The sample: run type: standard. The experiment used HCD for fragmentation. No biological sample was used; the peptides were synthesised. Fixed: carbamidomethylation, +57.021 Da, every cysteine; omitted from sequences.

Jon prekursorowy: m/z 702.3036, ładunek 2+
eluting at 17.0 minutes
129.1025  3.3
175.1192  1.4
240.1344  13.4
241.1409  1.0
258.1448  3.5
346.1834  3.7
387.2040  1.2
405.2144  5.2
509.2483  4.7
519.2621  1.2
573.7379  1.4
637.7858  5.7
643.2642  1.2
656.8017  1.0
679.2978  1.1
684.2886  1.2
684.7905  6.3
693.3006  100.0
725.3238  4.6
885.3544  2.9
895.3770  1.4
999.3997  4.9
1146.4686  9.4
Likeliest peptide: EKFNCSEYGNR
Est. probability: 99%
Modifications: only the fixed ones; Observed mass: 1402.593 Da; Residues whose order the peaks leave open: S6-E7, G9-N10
Interpreted peaks: 693.30 -> p-H2O++, 240.13 -> b2-H2O, 1146.47 -> y9, 637.79 -> y10++, 405.21 -> b3, 999.40 -> y8, 509.25 -> y4, 725.32 -> y6, 346.18 -> y3, 258.14 -> b2, 885.35 -> y7, 573.74 -> y9++, 175.12 -> y1, 519.26 -> b4, 387.20 -> b3-H2O